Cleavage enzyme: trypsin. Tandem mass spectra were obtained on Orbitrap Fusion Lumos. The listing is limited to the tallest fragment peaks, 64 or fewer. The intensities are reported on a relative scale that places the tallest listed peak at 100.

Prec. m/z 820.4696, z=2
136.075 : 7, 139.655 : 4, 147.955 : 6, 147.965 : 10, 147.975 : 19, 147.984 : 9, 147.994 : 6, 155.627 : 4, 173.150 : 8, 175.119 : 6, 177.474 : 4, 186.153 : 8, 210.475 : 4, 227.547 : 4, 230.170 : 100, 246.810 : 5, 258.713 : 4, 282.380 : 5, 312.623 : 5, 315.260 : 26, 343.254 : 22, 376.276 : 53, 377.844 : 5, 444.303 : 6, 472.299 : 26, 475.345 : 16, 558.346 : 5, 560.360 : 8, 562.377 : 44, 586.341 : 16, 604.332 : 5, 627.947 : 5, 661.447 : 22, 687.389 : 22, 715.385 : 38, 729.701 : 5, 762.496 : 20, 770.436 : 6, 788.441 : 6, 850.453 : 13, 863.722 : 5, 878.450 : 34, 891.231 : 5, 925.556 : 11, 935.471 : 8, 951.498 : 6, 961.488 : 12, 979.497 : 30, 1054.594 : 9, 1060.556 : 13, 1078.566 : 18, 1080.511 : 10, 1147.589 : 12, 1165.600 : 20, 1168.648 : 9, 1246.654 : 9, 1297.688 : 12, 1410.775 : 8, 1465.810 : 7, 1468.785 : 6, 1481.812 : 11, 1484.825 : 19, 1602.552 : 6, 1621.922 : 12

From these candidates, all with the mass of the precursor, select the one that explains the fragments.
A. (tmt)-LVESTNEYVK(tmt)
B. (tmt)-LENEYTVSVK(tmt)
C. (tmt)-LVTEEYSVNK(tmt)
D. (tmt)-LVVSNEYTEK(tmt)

Choose B, (tmt)-LENEYTVSVK(tmt).

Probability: 99%
Interpreted peaks: y(1) = 376.276, y(2) = 475.345, y(3) = 562.377, y(4) = 661.447, y(5) = 762.496, y(6) = 925.556, y(7) = 1054.594, y(8) = 1168.648, y(9) = 1297.688, b(1) = 343.254, b(2) = 472.299, b(3) = 586.341, b(4) = 715.385, b(5) = 878.450, b(6) = 979.497, b(7) = 1078.566, b(8) = 1165.600, b(6)-H2O = 961.488, b(7)-H2O = 1060.556, b(8)-H2O = 1147.589, b(9)-H2O = 1246.654, a(1) = 315.260, a(2) = 444.303, a(3) = 558.346, a(4) = 687.389, a(5) = 850.453, a(6) = 951.498, Imm-Y = 136.075, tag ion = 230.170